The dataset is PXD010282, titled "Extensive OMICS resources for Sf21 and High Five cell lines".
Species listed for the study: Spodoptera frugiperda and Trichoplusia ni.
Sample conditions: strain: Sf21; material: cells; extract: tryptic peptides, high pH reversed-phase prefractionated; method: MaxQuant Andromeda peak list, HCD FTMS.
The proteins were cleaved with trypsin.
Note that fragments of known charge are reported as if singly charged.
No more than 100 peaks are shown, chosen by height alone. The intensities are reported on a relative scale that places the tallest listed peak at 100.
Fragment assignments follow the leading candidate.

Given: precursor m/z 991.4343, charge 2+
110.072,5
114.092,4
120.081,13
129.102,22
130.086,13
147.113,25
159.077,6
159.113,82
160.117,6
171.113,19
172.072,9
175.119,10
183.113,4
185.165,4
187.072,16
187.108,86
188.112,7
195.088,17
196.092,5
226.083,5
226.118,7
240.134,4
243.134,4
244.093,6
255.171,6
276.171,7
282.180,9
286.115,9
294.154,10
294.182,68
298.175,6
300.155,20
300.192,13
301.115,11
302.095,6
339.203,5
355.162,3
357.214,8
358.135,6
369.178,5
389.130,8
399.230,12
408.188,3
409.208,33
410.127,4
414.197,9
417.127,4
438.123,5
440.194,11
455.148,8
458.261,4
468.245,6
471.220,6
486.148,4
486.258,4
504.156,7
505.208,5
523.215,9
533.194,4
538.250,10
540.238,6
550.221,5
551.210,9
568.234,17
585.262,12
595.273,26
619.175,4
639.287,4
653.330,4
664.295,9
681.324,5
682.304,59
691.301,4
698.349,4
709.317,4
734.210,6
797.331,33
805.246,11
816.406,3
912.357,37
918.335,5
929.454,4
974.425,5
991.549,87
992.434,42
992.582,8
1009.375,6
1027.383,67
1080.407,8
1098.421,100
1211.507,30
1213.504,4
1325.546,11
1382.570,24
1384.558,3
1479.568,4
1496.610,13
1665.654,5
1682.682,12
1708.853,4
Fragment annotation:
m/z 1098.42: y10
m/z 187.11: b2
m/z 159.11: a2
m/z 294.18: y2
m/z 1027.38: y9
m/z 682.30: y6
m/z 912.36: y8
m/z 409.21: y3
m/z 797.33: y7
m/z 1211.51: y11
m/z 595.27: y5
m/z 147.11: y1
m/z 1382.57: y13
m/z 129.10: y1-H2O
m/z 300.16: internal-LGE
m/z 171.11: internal-LG
m/z 187.07: internal-GE
m/z 1496.61: y14
m/z 300.19: b3
m/z 120.08: imm(F)
m/z 130.09: y1-NH3
m/z 1682.68: y16
m/z 1325.55: y12
m/z 301.12: internal-GEN
m/z 538.25: y4
m/z 414.20: internal-LGEN
m/z 286.12: internal-NGN
m/z 172.07: internal-NG
m/z 664.30: y6-H2O
m/z 282.18: b3-H2O
m/z 1080.41: y10-H2O
m/z 389.13: internal-DSGE
m/z 357.21: b4
m/z 276.17: y2-H2O
m/z 188.11: b2 M+1
m/z 468.25: b5-H2O
m/z 244.09: internal-EN
m/z 159.08: internal-GE-CO
m/z 358.14: internal-GENG
m/z 160.12: a2 M+1
m/z 1009.38: y9-H2O
m/z 226.08: internal-EN-H2O
m/z 339.20: b4-H2O
m/z 1665.65: y16-NH3
m/z 458.26: a5
m/z 417.13: internal-ADDD
m/z 486.26: b5
Call: SVLGENGNLADDDSGEDFK, probability 99%
Backbone bonds with an ion: 17 of 18; Protein: DNA-directed RNA polymerase III subunit RPC4 isoform X1 (LOC118277893, A0A9R0F1X1); Position in protein: 143-161; Precursor neutral mass: 1980.854 Da; Residues whose order the peaks leave open: S1-V2